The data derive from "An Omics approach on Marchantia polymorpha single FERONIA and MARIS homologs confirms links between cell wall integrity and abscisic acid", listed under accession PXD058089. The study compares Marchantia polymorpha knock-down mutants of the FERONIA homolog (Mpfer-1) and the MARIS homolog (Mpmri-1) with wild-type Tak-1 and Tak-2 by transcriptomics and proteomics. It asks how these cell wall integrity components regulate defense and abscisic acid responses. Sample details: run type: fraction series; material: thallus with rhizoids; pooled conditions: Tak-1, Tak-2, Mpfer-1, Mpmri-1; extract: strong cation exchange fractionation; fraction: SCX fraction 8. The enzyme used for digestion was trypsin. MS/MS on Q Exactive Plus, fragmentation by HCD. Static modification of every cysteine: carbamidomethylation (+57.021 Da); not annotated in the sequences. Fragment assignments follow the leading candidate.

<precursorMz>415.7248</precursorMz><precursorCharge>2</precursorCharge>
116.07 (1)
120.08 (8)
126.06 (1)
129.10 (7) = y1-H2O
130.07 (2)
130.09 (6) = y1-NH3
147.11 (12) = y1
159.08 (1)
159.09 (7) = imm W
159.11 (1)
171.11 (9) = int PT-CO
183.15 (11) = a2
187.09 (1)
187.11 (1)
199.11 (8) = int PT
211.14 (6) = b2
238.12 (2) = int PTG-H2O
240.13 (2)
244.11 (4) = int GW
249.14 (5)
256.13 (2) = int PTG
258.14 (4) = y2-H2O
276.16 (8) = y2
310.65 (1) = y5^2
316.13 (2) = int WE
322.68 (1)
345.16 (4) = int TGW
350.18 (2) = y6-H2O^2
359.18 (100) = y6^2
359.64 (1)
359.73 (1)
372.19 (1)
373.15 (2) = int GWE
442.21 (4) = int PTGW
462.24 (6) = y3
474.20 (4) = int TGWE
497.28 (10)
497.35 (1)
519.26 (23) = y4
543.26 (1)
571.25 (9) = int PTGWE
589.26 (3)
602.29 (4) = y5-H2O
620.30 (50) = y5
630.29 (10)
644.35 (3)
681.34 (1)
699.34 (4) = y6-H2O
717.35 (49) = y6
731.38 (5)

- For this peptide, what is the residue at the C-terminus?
  K = lysine.

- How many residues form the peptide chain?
  Peptide length = 7 residues.

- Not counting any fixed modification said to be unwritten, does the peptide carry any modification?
  Negative.

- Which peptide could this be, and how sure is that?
  1. LPTGWEK (prob. 99%)

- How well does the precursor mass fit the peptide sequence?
  Theory gives m/z 415.7240; the error is then +2.0 ppm.

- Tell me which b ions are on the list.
  b2.

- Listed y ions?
  y1, y2, y3, y4, y5 and y6.